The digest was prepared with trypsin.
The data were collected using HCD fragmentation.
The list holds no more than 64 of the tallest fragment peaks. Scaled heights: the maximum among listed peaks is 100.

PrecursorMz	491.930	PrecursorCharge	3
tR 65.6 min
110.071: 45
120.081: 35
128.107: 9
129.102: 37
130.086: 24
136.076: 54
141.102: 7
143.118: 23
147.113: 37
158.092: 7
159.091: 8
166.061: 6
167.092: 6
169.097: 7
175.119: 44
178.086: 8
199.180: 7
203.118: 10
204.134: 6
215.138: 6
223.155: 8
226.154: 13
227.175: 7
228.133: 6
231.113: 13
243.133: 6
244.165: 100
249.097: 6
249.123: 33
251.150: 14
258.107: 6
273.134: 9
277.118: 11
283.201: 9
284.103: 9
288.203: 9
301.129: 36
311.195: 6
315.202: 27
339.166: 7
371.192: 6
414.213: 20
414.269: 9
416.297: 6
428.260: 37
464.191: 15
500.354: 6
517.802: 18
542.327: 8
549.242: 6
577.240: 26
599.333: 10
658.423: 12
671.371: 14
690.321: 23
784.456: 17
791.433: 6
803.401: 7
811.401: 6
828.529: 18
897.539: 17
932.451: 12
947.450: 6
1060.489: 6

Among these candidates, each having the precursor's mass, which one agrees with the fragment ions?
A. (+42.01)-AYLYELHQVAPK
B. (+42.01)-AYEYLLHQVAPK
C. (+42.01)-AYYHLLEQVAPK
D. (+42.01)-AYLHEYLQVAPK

(+42.01)-AYYHLLEQVAPK, labeled C. Matches (b and y ions) = 9 for A, 9 for B, 15 for C and 9 for D.

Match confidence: 99%
Labelled peaks:
- 147.113: y1
- 244.165: y2
- 315.202: y3
- 414.269: y4
- 542.327: y5
- 671.371: y6
- 784.456: y7
- 897.539: y8
- 517.802: y9++
- 599.333: y10++
- 277.118: b2
- 577.240: b4
- 690.321: b5
- 803.401: b6
- 932.451: b7
- 129.102: y1-H2O
- 130.086: y1-NH3
- 226.154: y2-H2O
- 249.123: a2
- 549.242: a4
- 141.102: internal AP-CO
- 169.097: internal AP
- 199.180: internal LL-CO
- 215.138: internal LE-CO
- 223.155: internal HL-CO
- 227.175: internal LL
- 228.133: internal QV
- 243.133: internal LE
- 251.150: internal HL
- 258.107: internal EQ
- 273.134: internal YH-CO
- 301.129: internal YH
- 371.192: internal LEQ
- 414.213: internal YHL
- 464.191: internal YYH
- 110.071: imm. H
- 136.076: imm. Y